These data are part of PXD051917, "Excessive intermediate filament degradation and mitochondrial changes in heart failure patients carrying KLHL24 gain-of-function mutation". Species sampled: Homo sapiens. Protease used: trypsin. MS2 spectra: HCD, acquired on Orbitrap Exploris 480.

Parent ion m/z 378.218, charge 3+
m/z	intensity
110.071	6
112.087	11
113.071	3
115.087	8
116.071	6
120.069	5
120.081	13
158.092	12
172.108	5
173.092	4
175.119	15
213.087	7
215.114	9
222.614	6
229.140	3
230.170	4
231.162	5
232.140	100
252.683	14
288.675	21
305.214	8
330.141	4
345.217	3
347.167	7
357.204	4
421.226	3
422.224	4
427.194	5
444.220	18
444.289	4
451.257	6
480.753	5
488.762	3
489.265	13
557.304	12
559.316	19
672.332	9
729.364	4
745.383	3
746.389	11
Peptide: (tmtpro)-RDLPDGR - high
Mods: a TMTpro tag on the N-terminus | Chemical formula: C41[13C]7H82N14[15N]2O15 | Theoretical neutral mass: 1131.6321 Da | Protein match: Titin (TTN, Q8WZ42) | Protein's organism: Homo sapiens | Order taken from the database: none
Peaks accounted for:
110.071	6	unknown
112.087	11	imm. R-NH3
113.071	3	unknown
115.087	8	unknown
116.071	6	unknown
120.069	5	unknown
120.081	13	unknown
158.092	12	y1-NH3
172.108	5	unknown
173.092	4	unknown
175.119	15	y1
213.087	7	PD internal
215.114	9	y2-NH3
222.614	6	y4^2
229.140	3	unknown
230.170	4	unknown
231.162	5	b1^2
232.140	100	y2
252.683	14	unknown
288.675	21	b2^2
305.214	8	tag ion
330.141	4	y3-NH3
345.217	3	b3^2
347.167	7	y3
357.204	4	unknown
421.226	3	unknown
422.224	4	unknown
427.194	5	y4-NH3
444.220	18	y4
444.289	4	unknown
451.257	6	b5^2
480.753	5	unknown
488.762	3	unknown
489.265	13	unknown
557.304	12	y5
559.316	19	b2-NH3
672.332	9	y6
729.364	4	unknown
745.383	3	unknown
746.389	11	unknown